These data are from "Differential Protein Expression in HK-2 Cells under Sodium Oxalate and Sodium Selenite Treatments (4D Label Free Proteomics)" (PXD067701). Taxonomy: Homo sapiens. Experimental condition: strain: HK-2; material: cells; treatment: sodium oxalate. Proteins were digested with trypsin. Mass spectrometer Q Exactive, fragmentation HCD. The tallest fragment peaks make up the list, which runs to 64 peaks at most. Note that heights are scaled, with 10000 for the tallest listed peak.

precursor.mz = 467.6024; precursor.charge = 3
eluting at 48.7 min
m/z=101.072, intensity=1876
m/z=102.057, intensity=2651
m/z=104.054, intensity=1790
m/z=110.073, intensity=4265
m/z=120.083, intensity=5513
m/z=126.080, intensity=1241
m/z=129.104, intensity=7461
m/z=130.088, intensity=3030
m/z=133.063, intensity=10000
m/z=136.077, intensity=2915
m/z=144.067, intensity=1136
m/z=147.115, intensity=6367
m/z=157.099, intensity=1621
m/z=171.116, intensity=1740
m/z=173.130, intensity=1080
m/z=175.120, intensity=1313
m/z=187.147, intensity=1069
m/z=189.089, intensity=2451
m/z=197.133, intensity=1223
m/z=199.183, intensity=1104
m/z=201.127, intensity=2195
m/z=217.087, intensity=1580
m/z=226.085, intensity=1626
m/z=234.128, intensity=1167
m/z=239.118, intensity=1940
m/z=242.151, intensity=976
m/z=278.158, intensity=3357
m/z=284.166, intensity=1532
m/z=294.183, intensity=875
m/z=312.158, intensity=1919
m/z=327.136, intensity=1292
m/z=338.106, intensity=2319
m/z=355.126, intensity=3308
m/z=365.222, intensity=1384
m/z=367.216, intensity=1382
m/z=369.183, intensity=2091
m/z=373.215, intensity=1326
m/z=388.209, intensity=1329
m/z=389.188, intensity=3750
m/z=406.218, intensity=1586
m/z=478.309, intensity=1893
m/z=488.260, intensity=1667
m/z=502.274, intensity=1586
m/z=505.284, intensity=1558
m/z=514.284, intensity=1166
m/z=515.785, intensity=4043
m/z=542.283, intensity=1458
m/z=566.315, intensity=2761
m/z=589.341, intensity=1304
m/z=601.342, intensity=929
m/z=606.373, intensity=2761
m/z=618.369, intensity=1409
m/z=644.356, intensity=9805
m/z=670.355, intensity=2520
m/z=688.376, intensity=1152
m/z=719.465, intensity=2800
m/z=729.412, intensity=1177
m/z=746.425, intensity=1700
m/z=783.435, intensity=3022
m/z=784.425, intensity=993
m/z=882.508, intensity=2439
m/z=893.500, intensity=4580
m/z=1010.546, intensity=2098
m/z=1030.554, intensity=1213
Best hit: IGVTHFQLVQMK
Certainty: 0.99
Theoretical neutral mass: 1399.7646 Da; Precursor error: +14.8 ppm; Share of listed intensity explained: 50%; Cleavages seen: 11 of 11; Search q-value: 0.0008; From protein: Golgi apparatus protein 1 (GLG1, Q92896); Location: 736-747; Residues whose order the peaks leave open: none
Peak labels:
- y11++, 644.36
- y1-H2O, 129.10
- y1, 147.12
- imm(F), 120.08
- y7, 893.50
- imm(H), 110.07
- y8++, 515.79
- y3-NH3, 389.19
- y2, 278.16
- y1-NH3, 130.09
- b7, 783.44
- y9++, 566.32
- imm(Q), 101.07
- imm(M), 104.05
- b2, 171.12
- y6, 746.43
- y4-NH3, 488.26
- y3, 406.22
- y4, 505.28
- y5, 618.37
- y3-H2O, 388.21
- y8, 1030.55
- y6-NH3, 729.41
- y5-NH3, 601.34